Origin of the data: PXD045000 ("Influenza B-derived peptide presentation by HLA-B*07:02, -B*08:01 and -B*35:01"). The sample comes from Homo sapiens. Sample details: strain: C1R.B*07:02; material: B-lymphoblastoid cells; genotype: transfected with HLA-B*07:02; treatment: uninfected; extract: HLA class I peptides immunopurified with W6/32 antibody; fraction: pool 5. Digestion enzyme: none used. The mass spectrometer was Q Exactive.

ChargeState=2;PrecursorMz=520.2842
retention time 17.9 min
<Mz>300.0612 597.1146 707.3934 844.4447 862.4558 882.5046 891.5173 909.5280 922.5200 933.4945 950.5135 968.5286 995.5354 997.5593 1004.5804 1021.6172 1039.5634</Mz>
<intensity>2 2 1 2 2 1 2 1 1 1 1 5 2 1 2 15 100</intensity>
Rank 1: APRRPEATAA
Confidence in the match: fairly confident
Modifications: none; Calculated monoisotopic mass: 1038.5570 Da; Intensity explained: 78%; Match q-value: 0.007; Taxon: Homo sapiens; Order not fixed by the main ion series: P2-E6, A7-A9
What each peak is:
- 707.3934: b6
- 862.4558: b8-17
- 922.5200: a9
- 933.4945: b9-17
- 950.5135: b9
- 968.5286: y9
- 1039.5634: prec